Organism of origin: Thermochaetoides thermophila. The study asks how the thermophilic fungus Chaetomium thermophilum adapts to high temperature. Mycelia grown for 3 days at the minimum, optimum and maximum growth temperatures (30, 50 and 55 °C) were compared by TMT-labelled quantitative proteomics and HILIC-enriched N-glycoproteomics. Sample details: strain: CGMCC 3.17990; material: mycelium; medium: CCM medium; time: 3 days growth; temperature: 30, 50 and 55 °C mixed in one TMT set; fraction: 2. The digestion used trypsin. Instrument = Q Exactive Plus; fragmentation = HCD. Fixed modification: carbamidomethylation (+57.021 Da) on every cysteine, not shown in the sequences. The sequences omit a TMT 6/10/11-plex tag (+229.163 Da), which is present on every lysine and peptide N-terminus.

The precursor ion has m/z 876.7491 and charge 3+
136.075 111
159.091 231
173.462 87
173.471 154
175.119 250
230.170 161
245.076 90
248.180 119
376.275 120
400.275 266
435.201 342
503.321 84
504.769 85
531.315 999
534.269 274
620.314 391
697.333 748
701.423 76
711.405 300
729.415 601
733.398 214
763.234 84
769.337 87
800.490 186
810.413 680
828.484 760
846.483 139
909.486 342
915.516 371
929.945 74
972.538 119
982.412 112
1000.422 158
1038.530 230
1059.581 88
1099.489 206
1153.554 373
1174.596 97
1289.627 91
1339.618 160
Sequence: GLMPTVSGSDDGEDEVIYVMER
Confidence: 99%
PTMs: only the fixed ones
Formula: C108[13C]4H179N26[15N]O41S2
Theoretical neutral mass: 2627.2298 Da
Error: -1.6 ppm
Matched intensity: 77%
Cleavages seen: 16 of 21
Taxon: Chaetomium thermophilum
Measured neutral mass: 2627.225 Da
Residues whose order the peaks leave open: G1-L2, P4-T5, S9-D10, G12-E13, M20-E21
Fragment assignments:
136.075 111 immonium Y
159.091 231 ?
173.462 87 ?
173.471 154 ?
175.119 250 y1
230.170 161 cleaved tag
245.076 90 int. ED
248.180 119 ?
376.275 120 ?
400.275 266 b2
435.201 342 y3
503.321 84 a3
504.769 85 ?
531.315 999 b3
534.269 274 y4
620.314 391 ?
697.333 748 y5
701.423 76 a5
711.405 300 b5-H2O
729.415 601 b5
733.398 214 ?
763.234 84 ?
769.337 87 ?
800.490 186 a6
810.413 680 y6
828.484 760 b6
846.483 139 ?
909.486 342 y7
915.516 371 b7
929.945 74 ?
972.538 119 b8
982.412 112 ?
1000.422 158 ?
1038.530 230 y8
1059.581 88 ?
1099.489 206 ?
1153.554 373 y9
1174.596 97 b10
1289.627 91 b11
1339.618 160 y11